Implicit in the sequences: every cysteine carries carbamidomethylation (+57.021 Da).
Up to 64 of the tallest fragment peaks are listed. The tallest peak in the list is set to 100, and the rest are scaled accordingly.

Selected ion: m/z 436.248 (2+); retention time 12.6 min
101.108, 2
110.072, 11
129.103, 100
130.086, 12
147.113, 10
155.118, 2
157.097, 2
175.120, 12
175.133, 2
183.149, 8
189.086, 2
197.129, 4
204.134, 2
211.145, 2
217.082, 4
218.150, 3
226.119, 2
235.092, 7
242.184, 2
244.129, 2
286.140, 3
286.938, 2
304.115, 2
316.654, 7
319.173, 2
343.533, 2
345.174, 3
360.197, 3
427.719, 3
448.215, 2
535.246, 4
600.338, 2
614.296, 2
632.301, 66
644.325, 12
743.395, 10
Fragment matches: y(1)+ +K 147.113, y(6)+ 644.325, y(7)+ +V 743.395, y(1)-H2O+ 129.103, y(1)-NH3+ 130.086, b(2)-NH3+ 211.145, a(1)+ 101.108
Leading candidate: KVGDPVEK [fairly high, 90%]
PTMs: none
Elemental formula: C38H66N10O13
Calculated mass: 870.4811 Da
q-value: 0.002
Precursor neutral mass: 870.481 Da

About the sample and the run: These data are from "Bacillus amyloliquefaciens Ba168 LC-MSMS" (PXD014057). In terms of species, the sample is from Bacillus amyloliquefaciens. Proteolysis: trypsin. The experiment used Q Exactive as its mass spectrometer.